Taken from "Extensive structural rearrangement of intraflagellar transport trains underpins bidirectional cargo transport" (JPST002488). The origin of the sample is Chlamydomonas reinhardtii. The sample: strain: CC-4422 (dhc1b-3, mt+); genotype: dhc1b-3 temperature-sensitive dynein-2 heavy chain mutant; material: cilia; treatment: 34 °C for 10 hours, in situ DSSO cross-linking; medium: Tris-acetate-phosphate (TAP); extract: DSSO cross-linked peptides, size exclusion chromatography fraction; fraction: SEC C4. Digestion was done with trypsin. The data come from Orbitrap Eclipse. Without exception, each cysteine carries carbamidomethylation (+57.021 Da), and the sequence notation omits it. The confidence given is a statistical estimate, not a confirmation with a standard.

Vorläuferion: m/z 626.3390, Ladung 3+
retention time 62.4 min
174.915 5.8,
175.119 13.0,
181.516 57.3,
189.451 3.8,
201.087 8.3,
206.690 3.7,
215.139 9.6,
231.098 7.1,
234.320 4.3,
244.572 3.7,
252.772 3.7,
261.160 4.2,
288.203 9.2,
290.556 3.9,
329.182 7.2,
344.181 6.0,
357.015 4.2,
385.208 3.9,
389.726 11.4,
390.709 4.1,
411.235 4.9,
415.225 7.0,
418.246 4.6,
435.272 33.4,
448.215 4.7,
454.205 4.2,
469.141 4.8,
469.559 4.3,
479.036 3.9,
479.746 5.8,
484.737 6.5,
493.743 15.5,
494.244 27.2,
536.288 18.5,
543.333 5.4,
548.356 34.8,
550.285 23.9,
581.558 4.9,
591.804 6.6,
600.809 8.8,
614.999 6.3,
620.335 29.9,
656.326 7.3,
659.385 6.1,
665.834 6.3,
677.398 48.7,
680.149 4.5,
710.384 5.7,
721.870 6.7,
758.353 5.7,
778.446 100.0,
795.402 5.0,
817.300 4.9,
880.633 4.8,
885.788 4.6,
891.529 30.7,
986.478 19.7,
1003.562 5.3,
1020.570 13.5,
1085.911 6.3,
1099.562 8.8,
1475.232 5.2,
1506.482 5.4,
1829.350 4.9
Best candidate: GDKKIDAEELTELFLR
Probability: 0.99
Not ruled out: nothing close
Mods: none
Elemental formula: C83H137N21O28
Bonds covered: 9 of 15
Organism: Chlamydomonas reinhardtii
Precursor neutral mass: 1875.995 Da
Order taken from the database: G1-D6, A7-E8
Peak assignments:
174.915 5.8 unknown,
175.119 13.0 y1,
181.516 57.3 unknown,
189.451 3.8 unknown,
201.087 8.3 AE internal,
206.690 3.7 unknown,
215.139 9.6 LT internal,
231.098 7.1 TE internal,
234.320 4.3 unknown,
244.572 3.7 unknown,
252.772 3.7 unknown,
261.160 4.2 LF internal,
288.203 9.2 y2,
290.556 3.9 unknown,
329.182 7.2 b6(2+),
344.181 6.0 ELT internal,
357.015 4.2 unknown,
385.208 3.9 unknown,
389.726 11.4 y6(2+),
390.709 4.1 unknown,
411.235 4.9 b4-H2O,
415.225 7.0 unknown,
418.246 4.6 y3-NH3,
435.272 33.4 y3,
448.215 4.7 unknown,
454.205 4.2 unknown,
469.141 4.8 unknown,
469.559 4.3 unknown,
479.036 3.9 unknown,
479.746 5.8 unknown,
484.737 6.5 b9-H2O(2+),
493.743 15.5 b9(2+),
494.244 27.2 unknown,
536.288 18.5 unknown,
543.333 5.4 unknown,
548.356 34.8 y4,
550.285 23.9 b10(2+),
581.558 4.9 unknown,
591.804 6.6 b11-H2O(2+),
600.809 8.8 b11(2+),
614.999 6.3 unknown,
620.335 29.9 precursor-H2O(3+),
656.326 7.3 b12-H2O(2+),
659.385 6.1 y5-H2O,
665.834 6.3 unknown,
677.398 48.7 y5,
680.149 4.5 unknown,
710.384 5.7 b7-H2O,
721.870 6.7 b13(2+),
758.353 5.7 unknown,
778.446 100.0 y6,
795.402 5.0 b14(2+),
817.300 4.9 unknown,
880.633 4.8 unknown,
885.788 4.6 unknown,
891.529 30.7 y7,
986.478 19.7 b9,
1003.562 5.3 unknown,
1020.570 13.5 y8,
1085.911 6.3 unknown,
1099.562 8.8 b10,
1475.232 5.2 unknown,
1506.482 5.4 unknown,
1829.350 4.9 unknown